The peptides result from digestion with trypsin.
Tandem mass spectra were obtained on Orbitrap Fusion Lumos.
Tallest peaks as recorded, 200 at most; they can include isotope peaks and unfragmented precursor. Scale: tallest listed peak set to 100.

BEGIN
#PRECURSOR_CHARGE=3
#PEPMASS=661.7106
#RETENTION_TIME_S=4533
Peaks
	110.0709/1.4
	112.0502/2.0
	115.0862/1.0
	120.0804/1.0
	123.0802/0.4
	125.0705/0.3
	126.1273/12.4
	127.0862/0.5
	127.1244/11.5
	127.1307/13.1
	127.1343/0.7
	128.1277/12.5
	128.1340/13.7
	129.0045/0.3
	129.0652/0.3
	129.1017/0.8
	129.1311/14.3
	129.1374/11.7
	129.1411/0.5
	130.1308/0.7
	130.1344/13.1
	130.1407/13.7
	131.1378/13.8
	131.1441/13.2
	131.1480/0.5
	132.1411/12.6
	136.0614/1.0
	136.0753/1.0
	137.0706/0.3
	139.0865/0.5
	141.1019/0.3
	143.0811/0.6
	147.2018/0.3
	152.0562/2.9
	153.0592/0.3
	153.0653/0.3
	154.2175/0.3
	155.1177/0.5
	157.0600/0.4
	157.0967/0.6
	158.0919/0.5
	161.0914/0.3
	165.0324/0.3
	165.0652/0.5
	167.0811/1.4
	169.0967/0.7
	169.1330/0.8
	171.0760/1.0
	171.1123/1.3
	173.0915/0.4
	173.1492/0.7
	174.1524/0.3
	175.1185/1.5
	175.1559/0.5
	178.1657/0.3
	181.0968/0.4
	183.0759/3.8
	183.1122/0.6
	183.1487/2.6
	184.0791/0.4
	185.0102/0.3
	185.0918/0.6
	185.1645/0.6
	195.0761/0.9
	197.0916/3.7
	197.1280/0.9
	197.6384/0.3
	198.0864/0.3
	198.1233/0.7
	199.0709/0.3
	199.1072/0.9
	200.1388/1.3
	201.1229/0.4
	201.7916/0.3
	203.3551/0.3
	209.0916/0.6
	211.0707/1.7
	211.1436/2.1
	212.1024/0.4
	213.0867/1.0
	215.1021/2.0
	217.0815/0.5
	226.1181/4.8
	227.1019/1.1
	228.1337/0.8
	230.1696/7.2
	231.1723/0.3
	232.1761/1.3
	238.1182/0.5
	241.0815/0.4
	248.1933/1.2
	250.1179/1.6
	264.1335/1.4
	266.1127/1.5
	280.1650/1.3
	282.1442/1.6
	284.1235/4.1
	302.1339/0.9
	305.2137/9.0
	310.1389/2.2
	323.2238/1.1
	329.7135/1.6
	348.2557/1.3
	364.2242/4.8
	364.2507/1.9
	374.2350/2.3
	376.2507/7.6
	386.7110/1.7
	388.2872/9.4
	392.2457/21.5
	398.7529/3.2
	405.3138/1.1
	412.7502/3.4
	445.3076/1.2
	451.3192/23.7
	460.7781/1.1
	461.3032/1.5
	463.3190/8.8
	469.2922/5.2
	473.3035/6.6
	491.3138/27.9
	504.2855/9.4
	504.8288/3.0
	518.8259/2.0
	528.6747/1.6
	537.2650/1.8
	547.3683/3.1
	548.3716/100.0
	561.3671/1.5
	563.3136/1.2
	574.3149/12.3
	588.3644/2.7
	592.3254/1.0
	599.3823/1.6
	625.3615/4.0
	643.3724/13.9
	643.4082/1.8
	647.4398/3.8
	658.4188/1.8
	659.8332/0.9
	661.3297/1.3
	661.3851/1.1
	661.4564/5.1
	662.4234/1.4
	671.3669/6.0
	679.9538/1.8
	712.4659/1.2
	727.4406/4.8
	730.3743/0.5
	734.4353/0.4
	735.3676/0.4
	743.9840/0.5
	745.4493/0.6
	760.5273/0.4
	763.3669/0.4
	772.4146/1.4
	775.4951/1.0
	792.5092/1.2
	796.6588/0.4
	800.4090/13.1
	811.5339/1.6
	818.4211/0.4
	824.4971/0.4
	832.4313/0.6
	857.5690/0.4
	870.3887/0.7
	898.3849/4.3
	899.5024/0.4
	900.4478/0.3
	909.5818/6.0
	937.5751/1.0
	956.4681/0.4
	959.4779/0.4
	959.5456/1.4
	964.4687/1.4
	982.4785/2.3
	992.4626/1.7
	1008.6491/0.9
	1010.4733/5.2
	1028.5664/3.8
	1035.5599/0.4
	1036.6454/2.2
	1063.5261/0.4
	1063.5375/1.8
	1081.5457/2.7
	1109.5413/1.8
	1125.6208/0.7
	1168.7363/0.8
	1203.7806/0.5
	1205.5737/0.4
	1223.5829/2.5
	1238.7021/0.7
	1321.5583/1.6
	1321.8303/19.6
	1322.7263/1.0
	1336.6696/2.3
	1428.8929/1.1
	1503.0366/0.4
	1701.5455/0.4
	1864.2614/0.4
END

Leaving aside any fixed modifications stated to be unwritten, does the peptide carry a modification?
Yes. Mods: acetylation on the N-terminus, a TMTpro tag on K6, phosphorylation on S7 and a TMTpro tag on K12.

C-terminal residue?
The residue is lysine (K).

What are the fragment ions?
548.3716 y(2)+ | 451.3192 y(1)+ | 129.1311 tag reporter | 131.1378 tag reporter | 130.1407 tag reporter | 128.1340 tag reporter | 131.1441 tag reporter | 127.1307 tag reporter | 130.1344 tag reporter | 132.1411 tag reporter | 128.1277 tag reporter | 126.1273 tag reporter | 129.1374 tag reporter | 127.1244 tag reporter | 305.2137 cleaved tag | 284.1235 b(3)-H2O+ | 647.4398 y(3)+ | 1028.5664 b(7)-H3PO4+ | 197.0916 b(2)-H2O+ | 1336.6696 b(9)+ | 215.1021 b(2)+ | 658.4188 int. PQK[TMTpro] | 679.9538 y(7)-H3PO4++ | 959.5456 b(6)+ | 792.5092 y(9)-H3PO4++ | 563.3136 b(8)-H3PO4++ | 659.8332 b(9)-H2O++ | 302.1339 b(3)+ | 1238.7021 b(9)-H3PO4+ | 127.1343 tag reporter | 130.1308 tag reporter | 1125.6208 b(8)-H3PO4+ | 745.4493 int. SPQK[TMTpro] | 743.9840 y(8)-H3PO4++ | 129.1411 tag reporter | 131.1480 tag reporter | 857.5690 y(5)+ | 1035.5599 int. PQK[TMTpro]S[Phospho]PL | 760.5273 y(4)+

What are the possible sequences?
[Acetyl]-ATSPQK[TMTpro]S[Phospho]PLVPK[TMTpro] (0.99)

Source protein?
Alpha-parvin (Parva, Q9EPC1), residues 2 to 13.

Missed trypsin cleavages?
Cleavage did not occur after K6; the total is 1.